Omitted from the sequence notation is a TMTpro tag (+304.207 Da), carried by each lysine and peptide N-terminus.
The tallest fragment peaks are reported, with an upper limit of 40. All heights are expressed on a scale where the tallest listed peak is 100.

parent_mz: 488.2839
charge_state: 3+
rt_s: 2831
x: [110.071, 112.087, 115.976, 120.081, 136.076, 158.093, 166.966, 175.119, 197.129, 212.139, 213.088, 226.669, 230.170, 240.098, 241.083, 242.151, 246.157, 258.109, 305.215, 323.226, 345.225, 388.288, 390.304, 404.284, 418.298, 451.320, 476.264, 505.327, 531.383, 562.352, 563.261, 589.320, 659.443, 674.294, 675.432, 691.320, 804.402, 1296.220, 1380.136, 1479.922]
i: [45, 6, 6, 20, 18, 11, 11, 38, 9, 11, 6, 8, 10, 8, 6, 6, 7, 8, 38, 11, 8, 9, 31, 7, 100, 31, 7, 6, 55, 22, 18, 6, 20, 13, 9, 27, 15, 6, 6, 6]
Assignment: LLQLQEQMR - high
PTMs: only the fixed ones; Chemical formula: C57[13C]7H112N16[15N]2O18S; Mass error: +0.0 ppm; Intensity explained: 57%; Precursor neutral mass: 1461.830 Da; Residues the ladder does not order: E6-M8
Fragment ions: 418.298: b1, 531.383: b2, 305.215: whole tag, 175.119: y1, 390.304: a1, 691.320: y5, 659.443: b3, 563.261: y4, 804.402: y6, 674.294: y5-NH3, 158.093: y1-NH3, 240.098: QE-H2O internal, 258.109: QE internal, 112.087: Imm-R-NH3, 242.151: LQ internal

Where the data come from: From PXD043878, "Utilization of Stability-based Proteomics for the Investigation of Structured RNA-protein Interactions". This sample is of Homo sapiens origin. Sample conditions: strain: LNCaP; material: nuclear lysate. Proteolysis was carried out with trypsin. Precursors were fragmented using HCD; instrument: Orbitrap Exploris 480.